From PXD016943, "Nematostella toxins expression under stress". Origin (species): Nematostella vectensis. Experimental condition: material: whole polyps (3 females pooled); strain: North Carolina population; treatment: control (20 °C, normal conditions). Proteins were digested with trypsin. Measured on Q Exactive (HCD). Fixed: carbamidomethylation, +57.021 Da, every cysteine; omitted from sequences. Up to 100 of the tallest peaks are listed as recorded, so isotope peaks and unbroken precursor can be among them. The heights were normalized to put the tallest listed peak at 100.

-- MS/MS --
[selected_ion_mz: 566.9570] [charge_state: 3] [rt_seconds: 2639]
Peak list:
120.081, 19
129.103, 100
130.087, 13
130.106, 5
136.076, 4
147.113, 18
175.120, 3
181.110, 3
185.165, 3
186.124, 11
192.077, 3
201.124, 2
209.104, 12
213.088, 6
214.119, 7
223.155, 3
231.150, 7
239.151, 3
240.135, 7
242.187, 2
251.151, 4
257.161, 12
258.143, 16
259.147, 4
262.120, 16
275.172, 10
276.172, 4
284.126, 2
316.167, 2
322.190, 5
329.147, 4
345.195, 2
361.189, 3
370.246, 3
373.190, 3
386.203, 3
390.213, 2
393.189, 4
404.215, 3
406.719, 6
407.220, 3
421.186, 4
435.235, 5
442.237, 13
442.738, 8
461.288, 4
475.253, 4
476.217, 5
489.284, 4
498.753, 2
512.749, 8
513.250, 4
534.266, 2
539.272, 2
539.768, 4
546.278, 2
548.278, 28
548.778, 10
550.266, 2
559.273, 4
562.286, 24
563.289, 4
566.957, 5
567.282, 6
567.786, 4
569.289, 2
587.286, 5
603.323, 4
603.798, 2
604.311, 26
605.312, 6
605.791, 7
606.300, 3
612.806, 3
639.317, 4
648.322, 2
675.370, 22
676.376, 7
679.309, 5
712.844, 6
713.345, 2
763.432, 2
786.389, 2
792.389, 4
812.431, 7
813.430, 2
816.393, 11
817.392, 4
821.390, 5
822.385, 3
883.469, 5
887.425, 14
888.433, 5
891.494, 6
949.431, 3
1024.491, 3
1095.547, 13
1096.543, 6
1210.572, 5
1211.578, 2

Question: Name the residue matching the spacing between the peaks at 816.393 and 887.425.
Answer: The peaks are 71.032 apart, matching alanine (A) with residue mass 71.037.

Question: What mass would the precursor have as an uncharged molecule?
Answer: Neutral mass = 3 × (m/z − 1.00728) = 1697.849 Da.

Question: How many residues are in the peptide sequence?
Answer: Residues: 15.

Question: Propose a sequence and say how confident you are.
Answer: KFNVDPDAHLSAEQK - confident

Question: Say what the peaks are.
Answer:
m/z 147.113: y1
m/z 275.172: y2
m/z 404.215: y3
m/z 475.253: y4
m/z 562.286: y5
m/z 675.370: y6
m/z 812.431: y7
m/z 406.719: y7^2+
m/z 883.469: y8
m/z 442.237: y8^2+
m/z 1095.547: y10
m/z 548.278: y10^2+
m/z 1210.572: y11
m/z 605.791: y11^2+
m/z 390.213: b3
m/z 489.284: b4
m/z 604.311: b5
m/z 816.393: b7
m/z 887.425: b8
m/z 1024.491: b9
m/z 512.749: b9^2+
m/z 569.289: b10^2+
m/z 612.806: b11^2+
m/z 648.322: b12^2+
m/z 712.844: b13^2+
m/z 129.103: y1-18
m/z 130.087: y1-17
m/z 257.161: y2-18
m/z 258.143: y2-17
m/z 386.203: y3-18
m/z 539.272: y10-18^2+
m/z 539.768: y10-17^2+
m/z 373.190: b3-17
m/z 587.286: b5-17
m/z 603.798: b11-18^2+
m/z 639.317: b12-18^2+
m/z 461.288: a4
m/z 566.957: precursor^3+
m/z 181.110: internal-AH-28
m/z 186.124: internal-NV-28
m/z 201.124: internal-LS
m/z 209.104: internal-AH
m/z 213.088: internal-DP
m/z 214.119: internal-NV
m/z 223.155: internal-HL-28
m/z 251.151: internal-HL
m/z 262.120: internal-FN
m/z 284.126: internal-PDA
m/z 322.190: internal-AHL
m/z 329.147: internal-NVD
m/z 361.189: internal-FNV
m/z 421.186: internal-PDAH
m/z 476.217: internal-FNVD
m/z 534.266: internal-PDAHL
m/z 120.081: imm F
m/z 130.106: y1-18 isotope
m/z 259.147: y2-17 isotope
m/z 407.220: y7^2+ isotope
m/z 442.738: y8^2+ isotope
m/z 513.250: b9^2+ isotope
m/z 548.778: y10^2+ isotope
m/z 563.289: y5 isotope
m/z 605.312: b5 isotope
m/z 676.376: y6 isotope
m/z 713.345: b13^2+ isotope
m/z 813.430: y7 isotope
m/z 817.392: b7 isotope
m/z 888.433: b8 isotope
m/z 1096.543: y10 isotope
m/z 1211.578: y11 isotope

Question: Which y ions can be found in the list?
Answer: y1, y2, y3, y4, y5, y6, y7, y8, y10 and y11.